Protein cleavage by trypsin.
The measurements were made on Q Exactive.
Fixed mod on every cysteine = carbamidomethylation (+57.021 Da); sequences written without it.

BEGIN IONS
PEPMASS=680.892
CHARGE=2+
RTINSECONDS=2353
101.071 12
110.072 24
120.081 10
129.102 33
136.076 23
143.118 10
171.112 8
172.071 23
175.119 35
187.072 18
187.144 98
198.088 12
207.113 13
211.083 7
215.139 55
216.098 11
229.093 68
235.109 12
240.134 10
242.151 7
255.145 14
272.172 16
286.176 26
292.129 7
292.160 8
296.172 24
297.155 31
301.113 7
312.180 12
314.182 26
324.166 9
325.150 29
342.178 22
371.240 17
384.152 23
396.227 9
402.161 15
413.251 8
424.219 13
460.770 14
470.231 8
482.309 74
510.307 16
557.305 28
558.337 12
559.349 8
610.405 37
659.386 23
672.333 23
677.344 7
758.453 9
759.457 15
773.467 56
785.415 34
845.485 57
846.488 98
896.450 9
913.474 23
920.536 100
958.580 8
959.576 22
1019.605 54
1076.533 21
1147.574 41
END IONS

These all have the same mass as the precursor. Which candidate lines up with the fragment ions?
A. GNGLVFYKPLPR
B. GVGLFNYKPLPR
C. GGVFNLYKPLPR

A fits best.

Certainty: very high
Fragment ions:
mz,ion
120.081,imm(F)
136.076,imm(Y)
172.071,b2
175.119,y1
211.083,b3-H2O
229.093,b3
255.145,y2-NH3
272.172,y2
314.182,a4
324.166,b4-H2O
325.150,b4-NH3
342.178,b4
424.219,b5-NH3
460.770,y7++
482.309,y4
510.307,y8++
558.337,y9-NH3++
610.405,y5
773.467,y6
920.536,y7
1019.605,y8
Likely co-fragmented peptide: TIAYQLDGEPVR/2 at m/z 681.36, with b2 215.139, b3 286.176, y3 371.240, y5 557.305, y6 672.333, y7 785.415, y8 913.474, y9 1076.533, y10 1147.574